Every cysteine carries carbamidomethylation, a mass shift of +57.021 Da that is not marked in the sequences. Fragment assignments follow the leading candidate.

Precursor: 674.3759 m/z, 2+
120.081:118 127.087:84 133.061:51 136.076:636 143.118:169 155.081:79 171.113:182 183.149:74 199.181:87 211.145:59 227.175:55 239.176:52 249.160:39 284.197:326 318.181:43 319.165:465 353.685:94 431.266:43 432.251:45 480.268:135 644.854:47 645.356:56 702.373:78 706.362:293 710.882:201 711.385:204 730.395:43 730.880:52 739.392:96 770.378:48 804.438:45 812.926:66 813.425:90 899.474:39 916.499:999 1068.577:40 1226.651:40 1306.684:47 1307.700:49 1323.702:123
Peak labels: y8 916.499, immonium Y 136.076, b2 319.165, y6 706.362, y4 480.268, y6^2 353.685, internal IP-CO 183.149, internal IP 211.145, b3 432.251, y8-NH3 899.474
Sequence: [+42.0106]-IYIPLPEPHAR
Match probability: 0.90
Formula: C64H98N16O16 | Precursor mass error: +1.9 ppm | Bonds covered: 4 of 10 | Precursor neutral mass: 1346.737 Da

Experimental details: The origin of the sample is Homo sapiens. The peptides come from proteins digested with trypsin. MS2 fragmentation method: HCD.